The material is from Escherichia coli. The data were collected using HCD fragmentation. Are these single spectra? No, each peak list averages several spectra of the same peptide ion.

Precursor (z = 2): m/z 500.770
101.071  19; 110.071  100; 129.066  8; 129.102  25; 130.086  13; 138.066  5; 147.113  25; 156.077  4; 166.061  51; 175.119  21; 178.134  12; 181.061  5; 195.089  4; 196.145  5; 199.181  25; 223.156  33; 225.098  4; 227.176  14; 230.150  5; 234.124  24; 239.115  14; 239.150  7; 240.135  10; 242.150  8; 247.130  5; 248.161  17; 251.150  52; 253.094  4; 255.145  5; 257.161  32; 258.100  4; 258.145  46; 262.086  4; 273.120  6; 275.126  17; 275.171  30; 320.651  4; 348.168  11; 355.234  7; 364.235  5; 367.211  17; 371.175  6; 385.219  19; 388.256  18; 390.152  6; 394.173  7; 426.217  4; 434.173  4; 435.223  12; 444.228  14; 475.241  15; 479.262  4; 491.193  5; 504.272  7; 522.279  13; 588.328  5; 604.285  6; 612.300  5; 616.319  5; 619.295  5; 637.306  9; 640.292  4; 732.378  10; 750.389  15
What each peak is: y(1) at 147.113, y(2) at 248.161, y(3) at 385.219, y(4) at 522.279, y(5) at 637.306, y(6) at 750.389, y(7)^2 at 444.228, b(2) at 251.150, b(3) at 364.235, b(4) at 479.262, b(4)^2 at 240.135, b(5) at 616.319, y(1)-18 at 129.102, y(1)-17 at 130.086, y(2)-18 at 230.150, y(3)-18 at 367.211, y(4)-18 at 504.272, y(5)-18 at 619.295, y(6)-18 at 732.378, y(7)-18^2 at 435.223, a(2) at 223.156, a(5) at 588.328, internal-DH-28 at 225.098, internal-HT at 239.115, internal-HH-28 at 247.130, internal-DH at 253.094, internal-HH at 275.126, internal-DHH at 390.152, internal-DHHT at 491.193, imm(H) at 110.071
Top hit: IHLDHHTK
Est. probability: 99%
PTMs: none
Elemental formula: C44H69N15O12
Cleavages seen: 7 of 7
Residues whose order the peaks leave open: none